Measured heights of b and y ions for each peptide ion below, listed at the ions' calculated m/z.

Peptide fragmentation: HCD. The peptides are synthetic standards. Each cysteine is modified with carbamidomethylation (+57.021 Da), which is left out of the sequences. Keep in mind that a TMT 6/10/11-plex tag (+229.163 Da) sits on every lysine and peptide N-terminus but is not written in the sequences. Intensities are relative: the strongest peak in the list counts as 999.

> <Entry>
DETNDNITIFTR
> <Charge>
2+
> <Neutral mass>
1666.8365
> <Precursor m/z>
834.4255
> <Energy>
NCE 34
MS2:
864.494 (999) = y7
175.119 (569) = y1
345.197 (519) = b1
918.400 (509) = b6
1194.611 (380) = y10
474.240 (350) = b2
1132.532 (330) = b8
1323.654 (280) = y11
1031.484 (250) = b7
689.330 (180) = b4
423.235 (160) = y3
575.287 (140) = b3
1093.564 (140) = y9
276.167 (120) = y2
637.367 (120) = y5
750.451 (110) = y6
1245.616 (110) = b9
1493.732 (110) = b11
979.521 (90) = y8
536.319 (80) = y4
547.285 (70) = y9++

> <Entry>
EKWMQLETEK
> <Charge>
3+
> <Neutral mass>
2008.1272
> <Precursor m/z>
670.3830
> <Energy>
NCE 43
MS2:
376.276 (999) = y1
581.328 (789) = b5++
451.779 (749) = b3++
517.299 (619) = b4++
358.739 (579) = b2++
606.366 (569) = y3
359.213 (480) = b1
735.409 (370) = y4
505.318 (360) = y2
848.493 (250) = y5
637.870 (190) = b6++
702.391 (180) = b7++
716.471 (160) = b2
902.550 (110) = b3
976.551 (100) = y6
1033.590 (90) = b4
1161.649 (80) = b5
1107.592 (70) = y7
1293.671 (40) = y8
752.915 (30) = b8++
817.437 (30) = b9++
825.968 (30) = y9++
1274.733 (20) = b6
1403.776 (20) = b7
303.687 (10) = y3++

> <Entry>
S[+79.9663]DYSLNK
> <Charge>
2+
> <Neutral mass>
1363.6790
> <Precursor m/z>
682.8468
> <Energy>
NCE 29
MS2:
512.195 (999) = b2
853.498 (849) = y5
376.276 (609) = y1
490.319 (549) = y2
397.169 (519) = b1
690.435 (509) = y4
603.403 (430) = y3
968.525 (320) = y6
675.259 (280) = b3
989.418 (70) = b6
762.291 (40) = b4

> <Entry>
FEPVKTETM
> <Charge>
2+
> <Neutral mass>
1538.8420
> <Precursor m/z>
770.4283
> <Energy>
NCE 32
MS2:
1034.575 (999) = y7
506.281 (849) = b2
645.379 (689) = b7++
695.903 (440) = b8++
377.239 (330) = b1
1163.618 (300) = y8
838.454 (270) = y5
530.334 (230) = b5++
702.402 (210) = b4
580.858 (200) = b6++
603.334 (70) = b3
251.106 (50) = y2
937.523 (50) = y6
150.058 (30) = y1

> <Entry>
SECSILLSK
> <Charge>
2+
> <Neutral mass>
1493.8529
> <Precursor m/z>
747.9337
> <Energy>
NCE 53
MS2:
446.245 (999) = b2
317.202 (959) = b1
606.275 (689) = b3
693.307 (579) = b4
376.276 (320) = y1
576.392 (80) = y3
806.392 (80) = b5
689.476 (30) = y4
919.476 (20) = b6

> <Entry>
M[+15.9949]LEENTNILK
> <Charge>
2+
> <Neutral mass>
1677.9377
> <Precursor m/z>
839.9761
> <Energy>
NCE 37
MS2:
376.276 (999) = y1
489.360 (649) = y2
716.487 (300) = y4
931.577 (230) = y6
377.206 (210) = b1
817.534 (200) = y5
1060.620 (200) = y7
602.444 (190) = y3
1302.747 (160) = y9
1189.663 (140) = y8
1077.508 (90) = b7
619.332 (80) = b3
748.375 (60) = b4
490.290 (50) = b2
862.418 (50) = b5
963.465 (30) = b6

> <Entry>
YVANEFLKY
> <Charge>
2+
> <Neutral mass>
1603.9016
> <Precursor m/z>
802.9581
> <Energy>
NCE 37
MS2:
393.234 (999) = b1
492.302 (579) = b2
806.425 (539) = b5
539.339 (480) = y2
953.493 (370) = b6
563.339 (340) = b3
677.382 (260) = b4
652.423 (250) = y3
799.492 (250) = y4
1113.614 (210) = y7
1066.577 (200) = b7
712.421 (190) = b8++
1212.683 (170) = y8
1042.577 (130) = y6
928.534 (110) = y5

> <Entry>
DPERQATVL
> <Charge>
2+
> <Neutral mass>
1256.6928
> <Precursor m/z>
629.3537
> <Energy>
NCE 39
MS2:
345.197 (999) = b1
913.510 (989) = y8
364.200 (190) = b4++
514.272 (180) = b7++
571.292 (180) = b3
687.415 (110) = y6
428.230 (80) = b5++
231.170 (70) = y2
442.250 (60) = b2
463.748 (60) = b6++
563.806 (60) = b8++
727.394 (40) = b4
132.102 (20) = y1

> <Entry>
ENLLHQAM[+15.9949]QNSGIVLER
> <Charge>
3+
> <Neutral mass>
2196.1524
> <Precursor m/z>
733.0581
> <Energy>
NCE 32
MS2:
699.424 (999) = b4
482.774 (729) = b6++
518.293 (480) = b7++
418.745 (430) = b5++
586.340 (410) = b3
836.483 (390) = b5
887.495 (350) = y8
175.119 (340) = y1
1015.553 (290) = y9
773.452 (250) = y7
591.811 (200) = b8++
686.420 (180) = y6
1233.626 (180) = y11
417.246 (140) = y3
473.256 (140) = b2
516.314 (130) = y4
1162.589 (120) = y10
749.875 (90) = y13++
784.888 (90) = b12++
841.430 (90) = b13++
655.840 (80) = b9++
712.861 (80) = b10++
964.541 (80) = b6
359.213 (70) = b1
304.162 (60) = y2
756.377 (60) = b11++
1361.684 (60) = y12
629.398 (50) = y5
1035.578 (50) = b7
890.964 (40) = b14++
1012.028 (40) = b16++
947.506 (30) = b15++
806.417 (20) = y14++
862.959 (20) = y15++

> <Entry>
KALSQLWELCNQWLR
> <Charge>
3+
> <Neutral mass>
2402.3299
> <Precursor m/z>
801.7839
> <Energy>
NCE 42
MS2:
493.824 (999) = b5++
550.366 (480) = b6++
429.794 (420) = b4++
175.119 (350) = y1
386.278 (340) = b3++
329.736 (270) = b2++
707.927 (220) = b8++
989.499 (220) = y7
876.414 (180) = y6
1118.541 (160) = y8
587.428 (140) = b1
986.640 (140) = b5
643.405 (130) = b7++
1304.620 (130) = y9
294.218 (110) = b1++
658.465 (110) = b2
858.581 (110) = b4
716.384 (100) = y5
288.203 (80) = y2
474.282 (80) = y3
771.549 (80) = b3
602.341 (60) = y4
1099.724 (60) = b6
764.469 (40) = b9++
1417.704 (40) = y10
1285.803 (20) = b7
1545.763 (20) = y11
1632.795 (20) = y12
901.505 (10) = b11++

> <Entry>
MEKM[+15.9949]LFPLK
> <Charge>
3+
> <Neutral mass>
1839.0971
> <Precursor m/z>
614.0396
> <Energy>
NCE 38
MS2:
586.413 (999) = y3
376.276 (364) = y1
627.853 (219) = b6++
733.481 (219) = y4
554.319 (166) = b5++
489.360 (125) = y2
490.253 (114) = b2
497.777 (114) = b4++
424.259 (104) = b3++
361.211 (83) = b1
293.710 (62) = y3++
846.565 (62) = y5
1464.836 (31) = b8
367.244 (21) = y4++
675.933 (21) = y7++
732.922 (21) = b8++
740.454 (21) = y8++

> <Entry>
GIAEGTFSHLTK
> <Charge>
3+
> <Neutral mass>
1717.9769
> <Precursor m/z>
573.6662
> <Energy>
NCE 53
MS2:
400.276 (999) = b2
471.313 (899) = b3
287.192 (819) = b1
477.323 (809) = y2
657.377 (609) = b5
376.276 (579) = y1
600.355 (559) = b4
590.407 (330) = y3
758.425 (250) = b6
905.493 (50) = b7
992.525 (30) = b8

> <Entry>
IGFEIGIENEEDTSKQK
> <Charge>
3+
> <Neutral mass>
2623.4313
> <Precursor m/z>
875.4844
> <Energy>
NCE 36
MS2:
525.340 (999) = y5++
676.387 (659) = b4
846.492 (500) = b6
343.254 (430) = b1
918.491 (400) = y12++
1141.599 (370) = y16++
376.276 (310) = y1
789.471 (300) = b5
959.576 (250) = b7
975.033 (250) = y13++
768.917 (240) = y9++
1575.774 (230) = b12
1088.619 (220) = b8
504.334 (210) = y2
547.344 (210) = b3
647.374 (210) = y7++
400.276 (180) = b2
582.853 (170) = y6++
833.438 (160) = y10++
1049.672 (160) = y5
1164.699 (150) = y6
948.624 (140) = y4
1293.741 (140) = y7
1039.555 (120) = y14++
474.816 (110) = y4++
1202.662 (110) = b9
711.896 (100) = y8++
1061.059 (100) = b15++
1125.089 (100) = b16++
1331.704 (90) = b10
889.980 (80) = y11++
1113.089 (80) = y15++
1460.747 (80) = b11
1536.827 (80) = y9
431.300 (70) = y3++
1665.870 (70) = y10
1422.784 (60) = y8
1835.975 (60) = y12
1676.822 (30) = b13